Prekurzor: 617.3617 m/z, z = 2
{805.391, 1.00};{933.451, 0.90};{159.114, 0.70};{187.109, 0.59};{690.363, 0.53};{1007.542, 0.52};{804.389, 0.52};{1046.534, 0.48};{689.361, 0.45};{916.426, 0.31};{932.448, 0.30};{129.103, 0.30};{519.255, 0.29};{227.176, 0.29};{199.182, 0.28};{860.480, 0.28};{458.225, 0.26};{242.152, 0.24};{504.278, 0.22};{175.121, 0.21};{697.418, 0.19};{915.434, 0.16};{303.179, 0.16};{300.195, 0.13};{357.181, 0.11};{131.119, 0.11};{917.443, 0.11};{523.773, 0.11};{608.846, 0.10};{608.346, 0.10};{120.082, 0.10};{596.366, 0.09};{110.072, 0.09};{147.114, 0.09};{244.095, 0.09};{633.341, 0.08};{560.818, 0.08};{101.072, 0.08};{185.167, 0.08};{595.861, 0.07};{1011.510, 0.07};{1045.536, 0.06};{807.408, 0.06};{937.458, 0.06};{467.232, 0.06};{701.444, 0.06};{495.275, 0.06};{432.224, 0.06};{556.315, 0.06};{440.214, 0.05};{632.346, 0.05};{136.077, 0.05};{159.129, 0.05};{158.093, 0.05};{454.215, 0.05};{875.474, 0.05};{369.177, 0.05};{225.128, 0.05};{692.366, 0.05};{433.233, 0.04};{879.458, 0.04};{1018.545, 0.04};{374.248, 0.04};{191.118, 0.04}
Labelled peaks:
147.114  y1
596.366  y5
697.418  y6
860.480  y7
1007.542  y8
504.278  y8^2
560.818  y9^2
227.176  b2
374.248  b3
129.103  y1-18
495.275  y8-18^2
199.182  a2
608.346  precursor-18^2
608.846  precursor-17^2
110.072  imm. H
120.082  imm. F
136.077  imm. Y
Putative IDs:
- ILFYTGRVHK: 99%
Mods: none
Chemical formula: C59H92N16O13
Bonds covered: 6 of 9
Source protein: Elongation factor G (fusA, A0A8S0W1Y7)
Likely co-fragmented peptide: SVIQDGLSEQR (2+), giving y1 175.121, b2 187.109, b3 300.195, y2 303.179, y3 432.224, y4 519.255, y6 689.361, y7 804.389, y8 932.448, y9 1045.536

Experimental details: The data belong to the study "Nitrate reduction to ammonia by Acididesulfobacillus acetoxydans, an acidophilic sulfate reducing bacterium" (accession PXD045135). Derived from Acididesulfobacillus acetoxydans. Conditions of this sample: strain: DSM 29876; material: cells; medium: anoxic basal medium with glycerol and yeast extract; time: mid-exponential phase; treatment: sulfate as electron acceptor (20 mM sulfate). Proteins were cut into peptides with trypsin. Mass spectrometer Orbitrap Exploris 480, fragmentation HCD.